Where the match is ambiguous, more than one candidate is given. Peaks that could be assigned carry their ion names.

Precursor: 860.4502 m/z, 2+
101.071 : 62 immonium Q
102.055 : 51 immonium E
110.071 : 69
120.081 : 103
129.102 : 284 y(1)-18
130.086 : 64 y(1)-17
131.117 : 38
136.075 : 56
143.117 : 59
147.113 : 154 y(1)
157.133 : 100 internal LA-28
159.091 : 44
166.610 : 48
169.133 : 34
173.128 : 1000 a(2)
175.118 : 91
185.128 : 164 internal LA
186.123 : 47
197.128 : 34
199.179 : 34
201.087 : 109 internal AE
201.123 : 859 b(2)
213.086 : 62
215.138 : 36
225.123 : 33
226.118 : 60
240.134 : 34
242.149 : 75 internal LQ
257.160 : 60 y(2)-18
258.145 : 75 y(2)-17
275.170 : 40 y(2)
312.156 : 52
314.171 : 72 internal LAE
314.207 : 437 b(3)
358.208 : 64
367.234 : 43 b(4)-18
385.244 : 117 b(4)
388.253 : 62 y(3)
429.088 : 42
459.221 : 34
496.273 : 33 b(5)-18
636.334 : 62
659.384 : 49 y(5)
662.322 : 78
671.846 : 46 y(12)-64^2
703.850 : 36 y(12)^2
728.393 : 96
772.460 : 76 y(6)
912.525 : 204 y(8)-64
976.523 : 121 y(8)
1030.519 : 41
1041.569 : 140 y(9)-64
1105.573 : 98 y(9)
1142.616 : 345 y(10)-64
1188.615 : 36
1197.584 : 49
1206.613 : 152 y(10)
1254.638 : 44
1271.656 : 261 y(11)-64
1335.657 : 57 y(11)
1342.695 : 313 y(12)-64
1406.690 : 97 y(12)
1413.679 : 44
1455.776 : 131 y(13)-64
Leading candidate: SILAETEGM[Oxidation]LRDLQK
Match confidence: confident, 99%
Lower-ranked matches: none in contention
PTMs: oxidation on M9
Monoisotopic mass: 1718.8873 Da
Taxon: Homo sapiens
Neutral mass: 1718.886 Da

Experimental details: Species of origin: Homo sapiens. The sample: clinical group: histologically normal; time: fetal; material: liver; extract: SDS-PAGE gel protein fractionation; method: gel fractionation, LTQ Orbitrap Velos; fraction: 06. enzyme=trypsin. Peptides were fragmented with HCD.